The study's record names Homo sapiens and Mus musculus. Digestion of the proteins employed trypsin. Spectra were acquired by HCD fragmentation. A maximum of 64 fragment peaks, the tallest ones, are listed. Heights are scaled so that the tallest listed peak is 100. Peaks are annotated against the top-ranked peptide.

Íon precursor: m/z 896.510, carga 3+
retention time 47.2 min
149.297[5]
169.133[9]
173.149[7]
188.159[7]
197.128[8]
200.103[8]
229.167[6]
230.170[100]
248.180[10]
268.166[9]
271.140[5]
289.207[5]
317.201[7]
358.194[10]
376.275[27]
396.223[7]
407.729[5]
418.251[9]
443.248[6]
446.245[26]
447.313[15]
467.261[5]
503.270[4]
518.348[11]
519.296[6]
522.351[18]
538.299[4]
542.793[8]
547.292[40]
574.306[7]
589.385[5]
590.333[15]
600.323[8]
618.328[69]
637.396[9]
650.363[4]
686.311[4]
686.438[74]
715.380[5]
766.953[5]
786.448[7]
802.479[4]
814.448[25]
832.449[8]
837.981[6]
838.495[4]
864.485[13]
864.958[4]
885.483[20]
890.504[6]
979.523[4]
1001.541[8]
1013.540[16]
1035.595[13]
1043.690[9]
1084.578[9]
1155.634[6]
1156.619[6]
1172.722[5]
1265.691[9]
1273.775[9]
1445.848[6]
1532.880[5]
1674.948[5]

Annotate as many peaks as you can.
mz,ion
376.28,y1 +K[TMT6plex]
447.31,y2 +A
518.35,y3 +A
589.39,y4 +A
686.44,y5 +P
1043.69,y6 +K[TMT6plex]
522.35,y6 2+
1172.72,y7 +E
1273.78,y8 +T
637.40,y8 2+
1445.85,y10 +TA
1532.88,y11 +S
766.95,y11 2+
802.48,y12 2+ +A
1674.95,y13 +A
837.98,y13 2+
1035.60,y17 2+
317.20,b1 +[TMT6plex]-S
446.25,b2 +E
547.29,b3 +T
618.33,b4 +A
715.38,b5 +P
814.45,b6 +V
885.48,b7 +A
1013.54,b8 +Q
1084.58,b9 +A
1001.54,b16 2+
1156.62,b20 2+
600.32,b4-H2O
289.21,a1
418.25,a2
519.30,a3
590.33,a4
786.45,a6
890.50,prec-H2O 3+
169.13,int PV-CO
197.13,int PV
200.10,int AQ
268.17,int APV
271.14,int AQA
396.22,int PVAQ
467.26,int PVAQA
538.30,int PVAQAA
230.17,whole tag

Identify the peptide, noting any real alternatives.
[TMT6plex]-SETAPVAQAASTATEK[TMT6plex]PAAAK[TMT6plex] (confidence 0.99)

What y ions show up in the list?
y1, y2, y3, y4, y5, y6, y7, y8, y10, y11, y12, y13 and y17.

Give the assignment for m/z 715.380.
m/z 715.380: b5, the first 5 residues (SETAP), charge 1+.

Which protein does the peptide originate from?
Histone H1.1 (H1-1, P43275, Mus musculus), residues 2 to 22.

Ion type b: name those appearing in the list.
b1, b2, b3, b4, b5, b6, b7, b8, b9, b16 and b20.